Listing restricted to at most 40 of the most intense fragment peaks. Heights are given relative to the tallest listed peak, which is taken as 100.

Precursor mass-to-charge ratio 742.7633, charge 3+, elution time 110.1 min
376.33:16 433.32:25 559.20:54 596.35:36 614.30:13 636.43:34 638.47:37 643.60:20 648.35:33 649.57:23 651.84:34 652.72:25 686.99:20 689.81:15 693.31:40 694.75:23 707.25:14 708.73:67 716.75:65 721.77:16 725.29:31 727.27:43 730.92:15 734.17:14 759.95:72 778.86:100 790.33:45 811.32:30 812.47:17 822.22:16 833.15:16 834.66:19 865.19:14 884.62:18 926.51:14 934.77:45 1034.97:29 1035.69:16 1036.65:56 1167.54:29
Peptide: (tmt)-ESLK(tmt)AEWLYSQGK(tmt)
How sure: 99%
Also possible: nothing close
Chemical formula: C94[13C]12H167N20[15N]3O28
Monoisotopic mass: 2225.2665 Da
Explained intensity: 31%
Bond coverage: 7 of 12
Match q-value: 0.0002
Stretches of unproven order: S2-L3, K4-W7, S10-Q11
Labelled peaks:
708.73  b8 2+
559.20  b3 or b6 2+
934.77  y12 2+
790.33  b9 2+
651.84  b7 2+
648.35  y4
811.32  y5
433.32  y2
834.66  y10 2+
812.47  y5 M+1
376.33  y1

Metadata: The analysed material came from Homo sapiens. Sample details: run type: fraction series; material: hiPSC-derived pancreatic endocrine cells and adult pancreatic islets (mixed in TMT pool); extract: basic pH reversed-phase peptide fraction. Protease for the digest: trypsin. Measured on Orbitrap Fusion (CID). Fragments were measured at unit resolution, so match them within 0.5 m/z.